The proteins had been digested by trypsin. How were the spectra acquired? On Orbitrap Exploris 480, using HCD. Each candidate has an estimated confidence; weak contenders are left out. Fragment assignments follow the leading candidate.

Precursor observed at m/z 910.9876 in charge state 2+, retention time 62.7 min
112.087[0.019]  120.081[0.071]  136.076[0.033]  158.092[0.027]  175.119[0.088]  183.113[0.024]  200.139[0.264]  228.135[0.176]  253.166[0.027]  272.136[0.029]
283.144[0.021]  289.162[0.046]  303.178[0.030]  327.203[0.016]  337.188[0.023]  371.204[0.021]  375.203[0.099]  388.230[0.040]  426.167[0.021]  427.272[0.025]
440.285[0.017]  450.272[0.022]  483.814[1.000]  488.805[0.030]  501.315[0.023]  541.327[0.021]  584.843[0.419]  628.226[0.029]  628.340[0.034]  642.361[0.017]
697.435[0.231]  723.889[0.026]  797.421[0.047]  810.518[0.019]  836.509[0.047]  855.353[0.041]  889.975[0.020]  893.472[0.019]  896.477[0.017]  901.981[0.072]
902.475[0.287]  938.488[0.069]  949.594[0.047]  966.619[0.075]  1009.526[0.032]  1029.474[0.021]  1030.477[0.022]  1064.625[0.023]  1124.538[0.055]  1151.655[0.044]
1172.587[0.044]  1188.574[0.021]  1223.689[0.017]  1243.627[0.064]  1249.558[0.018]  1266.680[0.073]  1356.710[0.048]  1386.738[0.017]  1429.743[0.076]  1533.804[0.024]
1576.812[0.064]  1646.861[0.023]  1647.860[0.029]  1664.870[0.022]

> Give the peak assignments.
483.814 [y9^2+]; 584.843 [y11^2+]; 902.475 [precursor-17^2+]; 200.139 [a2]; 697.435 [y7]; 228.135 [b2]; 375.203 [b3]; 175.119 [y1]; 1429.743 [y13-17]; 966.619 [y9]; 1266.680 [y12-17]; 901.981 [precursor-18^2+]; 120.081 [imm F]; 1576.812 [y14-17]; 1124.538 [b9]; 949.594 [y9-17]; 836.509 [y8-17]; 797.421 [y14^2+]; 289.162 [y3]; 1151.655 [y11-17]; 855.353 [b7]; 388.230 [y4]; 136.076 [imm Y]; 1647.860 [b15 13C]; 272.136 [y3-17]; 158.092 [y1-17]; 723.889 [y13^2+]; 427.272 [y8^2+]; 501.315 [y5]; 1646.861 [b15]; 1064.625 [y10-17]; 541.327 [y10^2+]; 426.167 [int(FYD)]; 371.204 [y4-17]; 112.087 [imm R-17]; 642.361 [y12^2+]; 327.203 [int(IVGG)]

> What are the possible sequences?
1. NIFYDSDIRPVIVGGR (99%)